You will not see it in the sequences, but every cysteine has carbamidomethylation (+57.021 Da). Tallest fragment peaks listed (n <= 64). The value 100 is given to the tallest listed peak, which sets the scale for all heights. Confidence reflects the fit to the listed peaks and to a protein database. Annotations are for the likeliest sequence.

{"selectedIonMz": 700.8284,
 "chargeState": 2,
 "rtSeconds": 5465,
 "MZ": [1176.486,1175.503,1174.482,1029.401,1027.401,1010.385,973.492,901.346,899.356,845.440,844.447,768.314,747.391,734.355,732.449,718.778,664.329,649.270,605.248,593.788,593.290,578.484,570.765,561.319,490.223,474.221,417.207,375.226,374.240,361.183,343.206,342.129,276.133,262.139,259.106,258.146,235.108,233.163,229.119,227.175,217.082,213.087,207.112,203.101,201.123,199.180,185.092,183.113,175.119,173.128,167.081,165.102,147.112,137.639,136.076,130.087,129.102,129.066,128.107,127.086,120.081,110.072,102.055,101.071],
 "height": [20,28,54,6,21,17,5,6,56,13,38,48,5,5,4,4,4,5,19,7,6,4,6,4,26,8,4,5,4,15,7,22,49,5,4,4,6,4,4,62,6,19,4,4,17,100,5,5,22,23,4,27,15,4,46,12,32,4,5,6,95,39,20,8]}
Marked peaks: 175.12 [y1 +R]; 361.18 [y3 +GE]; 490.22 [y4 +E]; 605.25 [y5 +D]; 768.31 [y6 +Y]; 899.36 [y7 +M]; 1027.40 [y8 +Q]; 1174.48 [y9 +F]; 227.18 [b2 +LI]; 374.24 [b3 +F]; 1010.39 [y8-NH3]; 199.18 [a2]; 276.13 [int FQ]; 101.07 [immonium Q]; 102.06 [immonium E]; 120.08 [immonium F]; 136.08 [immonium Y]
Proposed peptides:
1. LIFQMYDEGER (prob. 99%)
Theoretical neutral mass: 1399.6442 Da; Explained intensity: 58%; Bonds covered: 8 of 10; From protein: Structural maintenance of chromosomes flexible hinge domain-containing protein 1 (SMCHD1, A6NHR9); Organism: Homo sapiens; Measured neutral mass: 1399.642 Da

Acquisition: The sample comes from Homo sapiens. The peptide ions were fragmented by HCD.